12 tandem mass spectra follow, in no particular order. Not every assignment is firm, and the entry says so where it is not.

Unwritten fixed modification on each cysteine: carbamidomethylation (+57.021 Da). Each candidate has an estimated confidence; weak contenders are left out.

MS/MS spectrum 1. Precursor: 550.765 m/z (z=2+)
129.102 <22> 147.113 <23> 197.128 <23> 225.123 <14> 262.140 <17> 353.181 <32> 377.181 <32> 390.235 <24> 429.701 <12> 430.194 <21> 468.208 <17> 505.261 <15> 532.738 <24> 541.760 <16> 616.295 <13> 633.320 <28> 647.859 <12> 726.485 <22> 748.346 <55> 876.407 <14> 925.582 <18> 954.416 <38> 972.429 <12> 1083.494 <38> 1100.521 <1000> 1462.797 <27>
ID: (-17.03)-QLQDQDKDK (near certain)
Molecular formula: C45H73N13O19; Theoretical neutral mass: 1099.5146 Da; Share of listed intensity explained: 88%
Peak annotations:
m/z 1100.521: precursor
m/z 748.346: y_6
m/z 954.416: b_8
m/z 353.181: b_3
m/z 633.320: y_5
m/z 390.235: y_3
m/z 197.128: a_2
m/z 147.113: y_1
m/z 129.102: y_1-H2O
m/z 430.194: y_7-NH3++
m/z 468.208: b_4
m/z 262.140: y_2
m/z 541.760: precursor-H2O++
m/z 505.261: y_4
m/z 225.123: b_2
m/z 876.407: y_7
m/z 616.295: y_5-NH3
m/z 429.701: y_7-H2O++

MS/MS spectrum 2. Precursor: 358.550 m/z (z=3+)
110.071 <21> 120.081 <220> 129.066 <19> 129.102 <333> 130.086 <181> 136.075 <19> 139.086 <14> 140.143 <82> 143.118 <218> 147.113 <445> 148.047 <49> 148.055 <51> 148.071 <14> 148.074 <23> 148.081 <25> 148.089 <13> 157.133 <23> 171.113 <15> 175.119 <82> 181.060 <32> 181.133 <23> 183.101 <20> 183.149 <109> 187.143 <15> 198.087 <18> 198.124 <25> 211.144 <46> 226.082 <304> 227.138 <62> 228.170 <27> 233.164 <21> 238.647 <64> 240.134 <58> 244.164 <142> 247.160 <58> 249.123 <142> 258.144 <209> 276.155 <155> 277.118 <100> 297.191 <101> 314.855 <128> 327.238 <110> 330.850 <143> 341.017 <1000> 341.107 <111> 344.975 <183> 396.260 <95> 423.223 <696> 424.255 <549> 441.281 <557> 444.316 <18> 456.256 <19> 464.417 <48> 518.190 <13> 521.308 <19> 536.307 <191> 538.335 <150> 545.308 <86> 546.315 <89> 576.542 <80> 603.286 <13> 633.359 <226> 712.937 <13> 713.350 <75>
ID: KVVNPLFEK (near certain)
Molecular formula: C51H84N12O13; Theoretical neutral mass: 1072.6281 Da; Share of listed intensity explained: 53%
Peak annotations:
m/z 423.223: y_3
m/z 441.281: b_4
m/z 424.255: b_4-NH3
m/z 147.113: y_1
m/z 129.102: y_1-H2O
m/z 633.359: y_5
m/z 120.081: Imm-F
m/z 258.144: y_2-H2O
m/z 536.307: y_4
m/z 130.086: y_1-NH3
m/z 276.155: y_2
m/z 538.335: b_5
m/z 249.123: int FE-CO
m/z 327.238: b_3
m/z 277.118: int FE
m/z 211.144: b_2-NH3
m/z 228.170: b_2
m/z 521.308: b_5-NH3

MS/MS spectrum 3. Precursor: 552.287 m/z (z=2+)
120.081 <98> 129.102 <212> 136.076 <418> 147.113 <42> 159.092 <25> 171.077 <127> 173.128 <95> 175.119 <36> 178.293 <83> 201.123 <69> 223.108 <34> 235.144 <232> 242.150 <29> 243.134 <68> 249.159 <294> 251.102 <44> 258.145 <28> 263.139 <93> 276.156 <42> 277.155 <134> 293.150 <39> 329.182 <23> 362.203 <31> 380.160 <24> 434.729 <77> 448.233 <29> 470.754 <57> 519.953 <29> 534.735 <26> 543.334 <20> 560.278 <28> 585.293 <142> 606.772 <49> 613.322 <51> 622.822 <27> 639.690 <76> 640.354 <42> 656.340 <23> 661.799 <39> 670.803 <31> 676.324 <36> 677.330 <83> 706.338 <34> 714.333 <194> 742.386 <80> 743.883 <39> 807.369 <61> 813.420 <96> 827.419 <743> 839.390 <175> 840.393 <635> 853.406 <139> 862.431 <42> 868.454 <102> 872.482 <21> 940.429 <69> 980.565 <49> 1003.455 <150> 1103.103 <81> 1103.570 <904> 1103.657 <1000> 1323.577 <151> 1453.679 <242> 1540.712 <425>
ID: YILEHLCR (near certain)
Molecular formula: C49H78N14O13S; Theoretical neutral mass: 1102.5593 Da; Share of listed intensity explained: 35%
Peak annotations:
m/z 1103.570: precursor
m/z 827.419: y_6
m/z 136.076: Imm-Y
m/z 249.159: a_2
m/z 714.333: y_5
m/z 585.293: y_4
m/z 277.155: b_2
m/z 470.754: y_7++
m/z 293.150: y_4++
m/z 175.119: y_1
m/z 448.233: y_3
m/z 656.340: b_5

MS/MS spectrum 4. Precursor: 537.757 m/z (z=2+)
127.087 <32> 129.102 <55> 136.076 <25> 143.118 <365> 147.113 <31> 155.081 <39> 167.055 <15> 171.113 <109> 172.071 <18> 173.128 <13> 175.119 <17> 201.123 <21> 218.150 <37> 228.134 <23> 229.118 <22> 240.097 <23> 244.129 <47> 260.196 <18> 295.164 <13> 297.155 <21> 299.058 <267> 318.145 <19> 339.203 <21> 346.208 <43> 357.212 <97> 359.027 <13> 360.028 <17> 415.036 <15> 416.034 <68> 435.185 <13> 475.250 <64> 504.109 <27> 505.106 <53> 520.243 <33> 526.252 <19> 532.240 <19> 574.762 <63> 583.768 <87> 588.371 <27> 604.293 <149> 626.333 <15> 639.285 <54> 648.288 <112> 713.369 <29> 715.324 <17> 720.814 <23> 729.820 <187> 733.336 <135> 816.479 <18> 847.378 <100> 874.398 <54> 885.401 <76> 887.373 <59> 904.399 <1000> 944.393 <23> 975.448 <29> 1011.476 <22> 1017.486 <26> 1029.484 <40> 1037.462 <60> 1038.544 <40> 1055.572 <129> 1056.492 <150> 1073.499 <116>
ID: GIGNEEEGAAK (near certain)
Molecular formula: C43H71N13O19; Theoretical neutral mass: 1073.4989 Da; Share of listed intensity explained: 49%
Peak annotations:
m/z 904.399: y_9
m/z 143.118: a_2
m/z 604.293: y_6
m/z 733.336: y_7
m/z 171.113: b_2
m/z 847.378: y_8
m/z 475.250: y_5
m/z 887.373: y_9-NH3
m/z 129.102: y_1-H2O
m/z 346.208: y_4
m/z 218.150: y_2
m/z 147.113: y_1
m/z 1017.486: y_10
m/z 228.134: b_3
m/z 201.123: y_2-NH3
m/z 172.071: int GN
m/z 715.324: y_7-H2O

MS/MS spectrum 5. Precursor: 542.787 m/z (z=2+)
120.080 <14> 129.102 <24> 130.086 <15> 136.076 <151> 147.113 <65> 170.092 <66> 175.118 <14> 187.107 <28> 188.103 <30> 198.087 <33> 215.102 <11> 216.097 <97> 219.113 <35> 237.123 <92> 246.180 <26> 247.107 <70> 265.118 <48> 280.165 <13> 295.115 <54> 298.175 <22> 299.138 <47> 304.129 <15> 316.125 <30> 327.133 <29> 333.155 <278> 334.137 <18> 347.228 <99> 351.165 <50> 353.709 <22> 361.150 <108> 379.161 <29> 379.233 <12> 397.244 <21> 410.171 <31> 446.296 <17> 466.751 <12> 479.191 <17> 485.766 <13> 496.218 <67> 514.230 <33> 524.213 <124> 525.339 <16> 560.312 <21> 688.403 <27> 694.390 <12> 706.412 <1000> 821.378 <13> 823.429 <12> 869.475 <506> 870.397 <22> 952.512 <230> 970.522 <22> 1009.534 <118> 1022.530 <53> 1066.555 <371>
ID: GGTYYPVTVK (near certain)
Molecular formula: C51H77N11O15; Theoretical neutral mass: 1083.5601 Da; Share of listed intensity explained: 72%
Peak annotations:
m/z 706.412: y_6
m/z 869.475: y_7
m/z 952.512: y_8-H2O
m/z 136.076: Imm-Y
m/z 524.213: b_5-H2O
m/z 1009.534: y_9-H2O
m/z 361.150: b_4-H2O
m/z 347.228: y_3
m/z 216.097: b_3
m/z 237.123: int TY-CO
m/z 247.107: int TY-H2O
m/z 147.113: y_1
m/z 351.165: a_4
m/z 265.118: int TY
m/z 299.138: int YY-CO
m/z 198.087: b_3-H2O
m/z 188.103: a_3
m/z 379.161: b_4
m/z 327.133: int YY
m/z 688.403: y_6-H2O
m/z 246.180: y_2
m/z 129.102: y_1-H2O
m/z 970.522: y_8
m/z 353.709: y_6++
m/z 298.175: int PVT
m/z 397.244: int PVTV
m/z 446.296: y_4
m/z 525.339: y_5-H2O
m/z 130.086: y_1-NH3
m/z 821.378: b_8-H2O
m/z 485.766: y_8++
m/z 280.165: int PVT-H2O

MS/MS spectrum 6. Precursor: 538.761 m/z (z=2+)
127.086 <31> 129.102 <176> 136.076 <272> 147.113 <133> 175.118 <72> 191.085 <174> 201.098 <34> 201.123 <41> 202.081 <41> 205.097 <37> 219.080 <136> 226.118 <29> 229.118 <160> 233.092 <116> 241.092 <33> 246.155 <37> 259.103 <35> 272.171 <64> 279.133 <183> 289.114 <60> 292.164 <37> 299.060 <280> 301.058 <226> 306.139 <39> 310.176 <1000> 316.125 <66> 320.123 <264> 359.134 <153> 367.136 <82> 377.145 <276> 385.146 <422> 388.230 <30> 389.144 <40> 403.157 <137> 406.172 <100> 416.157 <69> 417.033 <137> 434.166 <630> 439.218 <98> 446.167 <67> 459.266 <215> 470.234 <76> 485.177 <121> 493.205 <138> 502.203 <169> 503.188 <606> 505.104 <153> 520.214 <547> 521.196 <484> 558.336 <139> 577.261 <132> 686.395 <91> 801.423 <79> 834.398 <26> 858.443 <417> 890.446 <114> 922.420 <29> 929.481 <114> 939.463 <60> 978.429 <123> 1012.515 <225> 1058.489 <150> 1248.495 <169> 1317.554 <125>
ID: M(+15.99)AGDQVANVR (very likely)
Molecular formula: C42H73N15O16S; Theoretical neutral mass: 1075.5080 Da; Share of listed intensity explained: 14%
Peak annotations:
m/z 858.443: y_8
m/z 459.266: y_4
m/z 191.085: a_2
m/z 558.336: y_5
m/z 219.080: b_2
m/z 929.481: y_9
m/z 686.395: y_6
m/z 801.423: y_7
m/z 175.118: y_1
m/z 388.230: y_3

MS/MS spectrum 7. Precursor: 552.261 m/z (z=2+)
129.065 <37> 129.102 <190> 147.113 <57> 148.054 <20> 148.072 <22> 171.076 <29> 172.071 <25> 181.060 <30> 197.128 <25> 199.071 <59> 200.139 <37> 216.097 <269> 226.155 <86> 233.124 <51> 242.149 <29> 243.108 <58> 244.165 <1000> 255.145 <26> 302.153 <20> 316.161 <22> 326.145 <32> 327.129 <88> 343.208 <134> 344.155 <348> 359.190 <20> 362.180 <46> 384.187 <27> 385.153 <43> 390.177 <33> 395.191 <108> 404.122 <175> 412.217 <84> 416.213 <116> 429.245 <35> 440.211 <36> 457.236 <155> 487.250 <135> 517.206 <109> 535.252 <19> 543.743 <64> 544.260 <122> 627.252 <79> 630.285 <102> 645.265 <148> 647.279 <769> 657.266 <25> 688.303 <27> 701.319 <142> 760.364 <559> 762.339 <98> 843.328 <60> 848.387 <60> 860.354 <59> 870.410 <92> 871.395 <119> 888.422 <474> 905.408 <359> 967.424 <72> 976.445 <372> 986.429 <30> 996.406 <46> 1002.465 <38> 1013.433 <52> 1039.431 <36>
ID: TNQICAGDPK (near certain)
Molecular formula: C44H74N14O17S; Theoretical neutral mass: 1102.5077 Da; Share of listed intensity explained: 66%
Peak annotations:
m/z 244.165: y_2
m/z 647.279: y_6
m/z 760.364: y_7
m/z 888.422: y_8
m/z 344.155: b_3
m/z 216.097: b_2
m/z 129.102: y_1-H2O
m/z 404.122: int CAGD
m/z 457.236: b_4
m/z 487.250: y_5
m/z 871.395: y_8-NH3
m/z 416.213: y_4
m/z 870.410: y_8-H2O
m/z 327.129: b_3-NH3
m/z 226.155: y_2-H2O
m/z 543.743: precursor-NH3++
m/z 843.328: b_8-NH3
m/z 199.071: b_2-NH3
m/z 860.354: b_8
m/z 243.108: int NQ
m/z 147.113: y_1
m/z 1002.465: y_9
m/z 129.065: int AG
m/z 440.211: b_4-NH3
m/z 429.245: a_4
m/z 326.145: b_3-H2O
m/z 242.149: int QI
m/z 688.303: b_6
m/z 316.161: a_3
m/z 359.190: y_3

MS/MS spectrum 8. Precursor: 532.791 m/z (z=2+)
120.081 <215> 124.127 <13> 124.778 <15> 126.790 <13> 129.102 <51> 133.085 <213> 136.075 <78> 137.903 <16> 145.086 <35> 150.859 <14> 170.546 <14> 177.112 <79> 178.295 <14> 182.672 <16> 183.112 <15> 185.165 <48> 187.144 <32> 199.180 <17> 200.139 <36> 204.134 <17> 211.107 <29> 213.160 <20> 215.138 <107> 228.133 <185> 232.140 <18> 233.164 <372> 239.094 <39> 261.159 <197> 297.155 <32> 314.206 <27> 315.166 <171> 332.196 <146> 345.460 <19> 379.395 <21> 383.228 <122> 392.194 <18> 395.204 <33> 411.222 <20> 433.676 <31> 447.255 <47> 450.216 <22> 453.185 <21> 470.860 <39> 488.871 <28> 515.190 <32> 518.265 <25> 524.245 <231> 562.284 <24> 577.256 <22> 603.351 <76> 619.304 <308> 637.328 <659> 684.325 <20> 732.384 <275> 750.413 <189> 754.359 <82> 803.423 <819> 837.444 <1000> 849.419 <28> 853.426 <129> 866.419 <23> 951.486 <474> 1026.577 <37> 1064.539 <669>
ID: INSLLEYGR (near certain)
Molecular formula: C47H77N13O15; Theoretical neutral mass: 1063.5662 Da; Share of listed intensity explained: 41%
Peak annotations:
m/z 837.444: y_7
m/z 637.328: y_5
m/z 951.486: y_8
m/z 524.245: y_4
m/z 750.413: y_6
m/z 228.133: b_2
m/z 315.166: b_3
m/z 136.075: Imm-Y
m/z 200.139: a_2
m/z 395.204: y_3
m/z 297.155: b_3-H2O
m/z 211.107: b_2-NH3
m/z 314.206: int SLL
m/z 411.222: b_4-NH3
m/z 232.140: y_2

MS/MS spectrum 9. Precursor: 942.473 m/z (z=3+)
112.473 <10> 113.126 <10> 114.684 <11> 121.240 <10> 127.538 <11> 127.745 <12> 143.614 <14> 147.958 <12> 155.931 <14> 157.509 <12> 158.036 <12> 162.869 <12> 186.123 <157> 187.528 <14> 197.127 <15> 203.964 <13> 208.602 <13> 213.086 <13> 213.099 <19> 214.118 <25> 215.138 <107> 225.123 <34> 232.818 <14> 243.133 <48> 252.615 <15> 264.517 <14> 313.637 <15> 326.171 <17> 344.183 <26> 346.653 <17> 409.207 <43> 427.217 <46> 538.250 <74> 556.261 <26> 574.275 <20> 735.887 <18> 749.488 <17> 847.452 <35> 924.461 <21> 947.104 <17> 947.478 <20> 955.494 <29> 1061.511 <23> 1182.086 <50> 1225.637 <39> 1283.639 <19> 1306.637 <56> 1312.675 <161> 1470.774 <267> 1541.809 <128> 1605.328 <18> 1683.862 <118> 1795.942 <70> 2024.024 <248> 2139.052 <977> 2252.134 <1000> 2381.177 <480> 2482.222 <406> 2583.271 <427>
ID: ELTTEIDNNIEQISSYKSEITELR (very likely)
Molecular formula: C120H197N31O47; Theoretical neutral mass: 2824.3978 Da; Share of listed intensity explained: 77%
Peak annotations:
m/z 2252.134: y_19
m/z 2139.052: y_18
m/z 2381.177: y_20
m/z 2583.271: y_22
m/z 2482.222: y_21
m/z 2024.024: y_17
m/z 1312.675: y_11
m/z 215.138: a_2
m/z 1795.942: y_15
m/z 1182.086: y_20-H2O++
m/z 243.133: b_2
m/z 427.217: b_4-H2O
m/z 1225.637: y_10
m/z 847.452: y_7
m/z 225.123: b_2-H2O
m/z 955.494: y_16++
m/z 344.183: b_3
m/z 556.261: b_5-H2O
m/z 1061.511: y_18-NH3++
m/z 574.275: b_5
m/z 326.171: b_3-H2O

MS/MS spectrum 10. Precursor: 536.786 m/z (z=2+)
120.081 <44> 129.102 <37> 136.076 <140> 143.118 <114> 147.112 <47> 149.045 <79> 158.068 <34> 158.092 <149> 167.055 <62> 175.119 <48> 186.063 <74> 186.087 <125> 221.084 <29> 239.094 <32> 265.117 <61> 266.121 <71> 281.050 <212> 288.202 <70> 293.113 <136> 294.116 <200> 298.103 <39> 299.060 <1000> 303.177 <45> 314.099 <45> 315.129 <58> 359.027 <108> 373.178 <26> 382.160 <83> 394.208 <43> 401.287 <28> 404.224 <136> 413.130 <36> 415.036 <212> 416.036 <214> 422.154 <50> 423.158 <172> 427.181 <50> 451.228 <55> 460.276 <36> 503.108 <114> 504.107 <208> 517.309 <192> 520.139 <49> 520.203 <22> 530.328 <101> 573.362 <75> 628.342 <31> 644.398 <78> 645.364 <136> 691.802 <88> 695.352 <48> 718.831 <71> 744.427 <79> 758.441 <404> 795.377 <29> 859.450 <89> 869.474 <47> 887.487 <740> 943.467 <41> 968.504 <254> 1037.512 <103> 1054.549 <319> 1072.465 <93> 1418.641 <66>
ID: QGEDIEIIR (very likely)
Molecular formula: C45H77N13O17; Theoretical neutral mass: 1071.5560 Da; Share of listed intensity explained: 24%
Peak annotations:
m/z 887.487: y_7
m/z 758.441: y_6
m/z 158.092: a_2
m/z 186.087: b_2
m/z 530.328: y_4
m/z 288.202: y_2
m/z 315.129: b_3
m/z 175.119: y_1
m/z 869.474: y_7-H2O
m/z 298.103: b_3-NH3
m/z 413.130: b_4-NH3
m/z 401.287: y_3

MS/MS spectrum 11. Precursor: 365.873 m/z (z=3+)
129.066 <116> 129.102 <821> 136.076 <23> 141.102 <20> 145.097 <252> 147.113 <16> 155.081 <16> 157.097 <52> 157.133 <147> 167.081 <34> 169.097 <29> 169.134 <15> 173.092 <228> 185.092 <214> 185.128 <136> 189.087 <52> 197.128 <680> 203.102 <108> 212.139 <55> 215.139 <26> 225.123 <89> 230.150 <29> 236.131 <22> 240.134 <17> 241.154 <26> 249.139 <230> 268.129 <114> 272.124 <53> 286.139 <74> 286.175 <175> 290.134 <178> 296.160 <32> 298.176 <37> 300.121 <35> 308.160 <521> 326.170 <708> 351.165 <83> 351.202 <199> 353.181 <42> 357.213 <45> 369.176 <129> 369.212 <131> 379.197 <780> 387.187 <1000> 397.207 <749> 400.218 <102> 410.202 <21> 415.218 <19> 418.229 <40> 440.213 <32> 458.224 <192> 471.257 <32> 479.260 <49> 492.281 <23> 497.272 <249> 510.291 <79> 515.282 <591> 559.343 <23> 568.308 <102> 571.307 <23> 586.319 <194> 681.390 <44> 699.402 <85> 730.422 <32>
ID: AIAIDSKYSK (likely)
Peak annotations:
m/z 129.102: y_1-H2O
m/z 379.197: y_3-H2O
m/z 397.207: y_3
m/z 157.133: a_2
m/z 185.128: b_2
m/z 699.402: b_7
m/z 681.390: b_7-H2O
m/z 136.076: Imm-Y
m/z 571.307: b_6
m/z 147.113: y_1

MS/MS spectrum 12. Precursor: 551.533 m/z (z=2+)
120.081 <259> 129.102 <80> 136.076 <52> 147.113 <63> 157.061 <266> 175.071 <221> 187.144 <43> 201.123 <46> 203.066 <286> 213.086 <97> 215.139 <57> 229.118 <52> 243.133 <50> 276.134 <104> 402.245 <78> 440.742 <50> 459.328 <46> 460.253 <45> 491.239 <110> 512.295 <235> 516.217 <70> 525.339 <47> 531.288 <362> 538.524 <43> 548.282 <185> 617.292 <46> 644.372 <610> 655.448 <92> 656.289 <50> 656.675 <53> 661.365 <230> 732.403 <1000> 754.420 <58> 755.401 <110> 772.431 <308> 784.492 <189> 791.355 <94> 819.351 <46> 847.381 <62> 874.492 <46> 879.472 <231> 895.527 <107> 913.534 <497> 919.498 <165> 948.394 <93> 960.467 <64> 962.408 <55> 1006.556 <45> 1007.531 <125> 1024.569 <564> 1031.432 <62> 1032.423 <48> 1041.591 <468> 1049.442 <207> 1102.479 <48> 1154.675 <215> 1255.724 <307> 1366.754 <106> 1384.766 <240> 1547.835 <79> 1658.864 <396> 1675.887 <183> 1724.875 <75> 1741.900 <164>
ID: no reliable match

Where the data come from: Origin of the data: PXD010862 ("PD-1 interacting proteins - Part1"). Organism of origin: Mus musculus. Cleaved with trypsin. Acquisition instrument: Orbitrap Fusion Lumos. Note that fragments of known charge are reported as if singly charged.